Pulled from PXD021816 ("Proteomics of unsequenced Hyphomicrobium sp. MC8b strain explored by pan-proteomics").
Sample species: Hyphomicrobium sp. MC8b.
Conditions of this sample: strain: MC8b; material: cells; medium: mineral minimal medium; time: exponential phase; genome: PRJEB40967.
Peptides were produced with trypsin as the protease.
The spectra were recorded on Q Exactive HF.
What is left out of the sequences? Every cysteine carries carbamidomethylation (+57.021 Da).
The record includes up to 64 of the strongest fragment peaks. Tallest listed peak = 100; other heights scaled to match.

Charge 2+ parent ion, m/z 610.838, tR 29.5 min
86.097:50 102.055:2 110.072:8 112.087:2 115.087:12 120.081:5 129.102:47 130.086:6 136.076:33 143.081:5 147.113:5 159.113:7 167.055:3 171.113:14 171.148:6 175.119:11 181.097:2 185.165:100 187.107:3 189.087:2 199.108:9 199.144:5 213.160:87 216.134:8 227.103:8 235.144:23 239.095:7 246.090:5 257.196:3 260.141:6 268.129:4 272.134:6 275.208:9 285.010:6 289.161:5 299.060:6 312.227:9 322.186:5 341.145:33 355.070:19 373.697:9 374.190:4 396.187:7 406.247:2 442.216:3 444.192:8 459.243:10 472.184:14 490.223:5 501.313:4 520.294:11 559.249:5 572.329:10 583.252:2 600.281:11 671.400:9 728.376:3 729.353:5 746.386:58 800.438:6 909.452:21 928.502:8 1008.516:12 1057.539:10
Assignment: LVVYPENMKK
How sure: high, 99%
Next best: nothing close
Modified residues: none
Chemical formula: C56H93N13O15S
Intensity explained: 70%
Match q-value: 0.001
Annotation: Imm-L/I (86.097), Imm-E (102.055), y1-H2O (129.102), y1-NH3 (130.086), Imm-Y (136.076), y1 (147.113), internal VV-CO (171.148), a2 (185.165), internal PE-CO (199.108), internal VV (199.144), b2 (213.160), internal PE (227.103), internal NM (246.090), y2-H2O (257.196), internal MK (260.141), y2 (275.208), b3 (312.227), internal PEN (341.145), y6++ (373.697), y3 (406.247), internal PENM (472.184), y4 (520.294), internal PENMK (600.281), y6-H2O (728.376), y6-NH3 (729.353), y6 (746.386), y7 (909.452), y8 (1008.516), b9-NH3 (1057.539)